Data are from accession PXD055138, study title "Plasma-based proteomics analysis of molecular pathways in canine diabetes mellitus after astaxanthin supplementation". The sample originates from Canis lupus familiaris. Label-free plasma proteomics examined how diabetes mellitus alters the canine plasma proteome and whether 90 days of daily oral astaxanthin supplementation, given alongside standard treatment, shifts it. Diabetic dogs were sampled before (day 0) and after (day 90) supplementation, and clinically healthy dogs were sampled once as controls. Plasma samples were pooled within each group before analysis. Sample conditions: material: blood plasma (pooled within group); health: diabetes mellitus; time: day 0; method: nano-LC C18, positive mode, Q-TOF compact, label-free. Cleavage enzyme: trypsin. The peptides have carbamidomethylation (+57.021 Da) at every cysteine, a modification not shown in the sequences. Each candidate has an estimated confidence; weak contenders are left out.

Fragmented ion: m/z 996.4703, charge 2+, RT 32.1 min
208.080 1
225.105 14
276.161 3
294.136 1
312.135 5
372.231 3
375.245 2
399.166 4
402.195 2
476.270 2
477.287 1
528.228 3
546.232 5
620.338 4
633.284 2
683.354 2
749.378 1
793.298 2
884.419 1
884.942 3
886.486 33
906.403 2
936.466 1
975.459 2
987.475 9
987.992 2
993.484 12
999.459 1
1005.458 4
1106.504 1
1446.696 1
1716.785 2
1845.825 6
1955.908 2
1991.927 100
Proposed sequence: SHSSFSCLVTHEGSTVEK (almost certain, 99%)
PTMs: only the fixed ones
Error: +10.3 ppm
Matched intensity: 72%
Bond coverage: 14 of 17
Neutral mass: 1990.926 Da
Ions assigned:
276.161 → y2
476.270 → y4
620.338 → y6
749.378 → y7
987.475 → y9
1446.696 → y13
884.419 → y16++
225.105 → b2
312.135 → b3
399.166 → b4
546.232 → b5
633.284 → b6
793.298 → b7
906.403 → b8
1005.458 → b9
1106.504 → b10
1716.785 → b16
1845.825 → b17
528.228 → b5-H2O
987.992 → prec-NH3++
1991.927 → prec